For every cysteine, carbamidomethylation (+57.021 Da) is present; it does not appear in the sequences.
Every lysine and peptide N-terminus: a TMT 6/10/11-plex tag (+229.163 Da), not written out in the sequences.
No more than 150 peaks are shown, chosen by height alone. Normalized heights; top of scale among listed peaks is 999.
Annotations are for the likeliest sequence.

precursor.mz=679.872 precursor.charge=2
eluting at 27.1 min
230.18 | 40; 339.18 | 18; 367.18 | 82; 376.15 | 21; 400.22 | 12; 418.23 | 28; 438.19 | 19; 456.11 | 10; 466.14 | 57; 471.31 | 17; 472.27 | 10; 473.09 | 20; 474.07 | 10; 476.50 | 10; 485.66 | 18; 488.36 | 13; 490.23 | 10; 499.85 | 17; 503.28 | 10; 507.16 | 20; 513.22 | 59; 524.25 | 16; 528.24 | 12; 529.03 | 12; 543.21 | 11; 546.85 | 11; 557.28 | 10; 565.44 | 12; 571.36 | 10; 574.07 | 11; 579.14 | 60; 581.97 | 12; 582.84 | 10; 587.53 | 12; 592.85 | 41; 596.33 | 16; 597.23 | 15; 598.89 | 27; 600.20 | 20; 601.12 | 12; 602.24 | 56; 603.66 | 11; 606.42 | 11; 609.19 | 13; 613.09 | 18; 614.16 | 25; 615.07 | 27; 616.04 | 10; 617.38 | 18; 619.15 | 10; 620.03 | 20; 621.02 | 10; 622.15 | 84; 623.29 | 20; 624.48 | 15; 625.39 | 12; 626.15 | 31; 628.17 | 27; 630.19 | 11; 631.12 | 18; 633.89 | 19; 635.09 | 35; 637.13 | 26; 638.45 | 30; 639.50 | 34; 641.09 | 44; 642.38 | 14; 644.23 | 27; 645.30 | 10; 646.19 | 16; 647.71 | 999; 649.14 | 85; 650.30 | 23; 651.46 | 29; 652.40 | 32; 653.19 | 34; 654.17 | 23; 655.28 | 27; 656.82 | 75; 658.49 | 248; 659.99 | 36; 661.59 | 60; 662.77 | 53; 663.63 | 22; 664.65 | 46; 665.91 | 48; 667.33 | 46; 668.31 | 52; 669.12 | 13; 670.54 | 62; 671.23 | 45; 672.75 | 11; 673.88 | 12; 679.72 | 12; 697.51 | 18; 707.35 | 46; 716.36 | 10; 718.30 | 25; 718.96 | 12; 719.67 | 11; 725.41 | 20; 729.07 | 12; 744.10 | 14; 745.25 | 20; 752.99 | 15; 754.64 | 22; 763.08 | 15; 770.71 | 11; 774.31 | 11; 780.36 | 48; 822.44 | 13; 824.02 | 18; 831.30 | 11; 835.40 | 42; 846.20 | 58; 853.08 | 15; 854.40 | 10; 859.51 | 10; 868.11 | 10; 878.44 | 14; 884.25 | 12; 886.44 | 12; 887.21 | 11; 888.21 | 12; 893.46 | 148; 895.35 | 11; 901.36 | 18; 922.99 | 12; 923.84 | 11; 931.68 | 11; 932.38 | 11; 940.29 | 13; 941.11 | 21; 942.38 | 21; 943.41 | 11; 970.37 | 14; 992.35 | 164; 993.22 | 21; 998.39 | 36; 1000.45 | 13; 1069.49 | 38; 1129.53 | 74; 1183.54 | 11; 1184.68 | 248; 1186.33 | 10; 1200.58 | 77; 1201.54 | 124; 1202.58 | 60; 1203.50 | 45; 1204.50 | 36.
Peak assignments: {"652.40": "y5", "780.36": "y6", "893.46": "y7", "992.35": "y8", "367.18": "b1", "466.14": "b2", "707.35": "b4", "835.40": "b5", "998.39": "b6", "1069.49": "b7", "1184.68": "b8", "993.22": "y8 13C"}
Best match: HVLQQYADR
Estimated probability: 99%
Alternatives: n/a
PTMs: only the fixed ones
Elemental formula: C57[13C]4H96N17[15N]O17
Backbone bonds with an ion: 8 of 8
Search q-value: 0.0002
Observed mass: 1357.729 Da

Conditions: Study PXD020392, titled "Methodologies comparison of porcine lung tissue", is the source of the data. Source organism: Sus scrofa domesticus. Recorded for this sample: material: lung tissue; tmt mix: control and hydrogen sulfide inhalation lung samples; fraction: fraction 4. Digestion protease: trypsin. The instrument in this experiment was Orbitrap Fusion Lumos; ions were fragmented by CID. The fragment scans are low resolution (about ±0.5 m/z).